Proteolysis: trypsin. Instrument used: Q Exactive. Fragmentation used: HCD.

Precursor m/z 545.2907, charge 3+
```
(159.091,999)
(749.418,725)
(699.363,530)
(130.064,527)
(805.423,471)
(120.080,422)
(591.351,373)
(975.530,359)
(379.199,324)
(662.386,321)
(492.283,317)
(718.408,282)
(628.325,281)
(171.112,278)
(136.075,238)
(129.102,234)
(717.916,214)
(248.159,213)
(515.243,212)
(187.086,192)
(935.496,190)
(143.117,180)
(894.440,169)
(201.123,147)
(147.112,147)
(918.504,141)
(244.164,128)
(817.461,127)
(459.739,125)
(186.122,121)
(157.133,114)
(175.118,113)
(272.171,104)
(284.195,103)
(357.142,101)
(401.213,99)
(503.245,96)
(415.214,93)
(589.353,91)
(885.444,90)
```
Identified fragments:
m/z 147.112: y1
m/z 248.159: y2
m/z 379.199: y3
m/z 492.283: y4
m/z 591.351: y5
m/z 662.386: y6
m/z 749.418: y7
m/z 935.496: y8
m/z 186.122: b2
m/z 515.243: b5
m/z 628.325: b6
m/z 699.363: b7
m/z 885.444: b8
m/z 129.102: y1-H2O
m/z 459.739: y8-NH3^2
m/z 120.080: b3-H2O^2
m/z 143.117: AV-CO internal
m/z 171.112: AV internal
m/z 284.195: AVI internal
m/z 159.091: imm. W
Proposed sequence: GKAEEIAWSAVIMTK (secure)
Formula: C73H120N18O22S; Monoisotopic mass: 1632.8545 Da; Precursor mass error: -2.6 ppm; Intensity explained: 62%; Backbone bonds with an ion: 11 of 14; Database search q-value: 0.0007; Precursor neutral mass: 1632.850 Da; Specificity: one end was not made by the enzyme; Residues the ladder does not order: G1-K2, A3-E5